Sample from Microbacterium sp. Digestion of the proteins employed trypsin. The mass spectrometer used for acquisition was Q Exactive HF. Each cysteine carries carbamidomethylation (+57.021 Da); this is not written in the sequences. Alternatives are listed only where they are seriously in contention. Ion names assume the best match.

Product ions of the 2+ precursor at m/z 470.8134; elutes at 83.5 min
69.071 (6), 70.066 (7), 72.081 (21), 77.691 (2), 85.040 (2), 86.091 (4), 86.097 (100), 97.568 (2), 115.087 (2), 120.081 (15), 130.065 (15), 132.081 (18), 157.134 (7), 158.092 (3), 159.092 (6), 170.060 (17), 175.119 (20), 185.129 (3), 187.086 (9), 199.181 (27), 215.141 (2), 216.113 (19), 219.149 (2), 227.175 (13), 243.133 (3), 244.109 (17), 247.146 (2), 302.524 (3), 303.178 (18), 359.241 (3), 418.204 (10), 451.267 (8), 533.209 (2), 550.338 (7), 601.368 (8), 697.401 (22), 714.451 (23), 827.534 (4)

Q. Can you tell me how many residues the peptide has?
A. 8 residues long.

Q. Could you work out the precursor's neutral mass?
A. Taking the proton mass 1.00728 off the m/z and then multiplying by 2 gives 939.612 Da.

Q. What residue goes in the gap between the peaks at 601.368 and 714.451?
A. The peaks are 113.083 apart, matching leucine or isoleucine (L/I) with residue mass 113.084.

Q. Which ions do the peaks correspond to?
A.
  175.119 y1+ +R
  359.241 y3+ +LA
  601.368 y5+ +EI
  714.451 y6+ +L
  827.534 y7+ +L
  227.175 b2+ +IL
  158.092 y1-NH3+
  199.181 a2+
  157.134 internal-LA-CO
  185.129 internal-LA
  215.141 internal-LE-CO
  243.133 internal-LE
  86.097 immonium L/I

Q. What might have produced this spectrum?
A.
- ILLEILAR	95%

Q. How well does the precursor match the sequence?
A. The error is +0.6 ppm relative to the theoretical m/z of 470.8131.

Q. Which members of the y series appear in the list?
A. y1, y3, y5, y6 and y7.

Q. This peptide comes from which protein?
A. Glycosyl transferase family 2 (RSA3_07765, A0A147F8M0, Microbacterium testaceum), residues 184 to 191 (other genes whose proteins hold it: 7).

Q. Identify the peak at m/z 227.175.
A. The m/z 227.175 peak is b2+, meaning the first 2 residues (IL), charge 1+.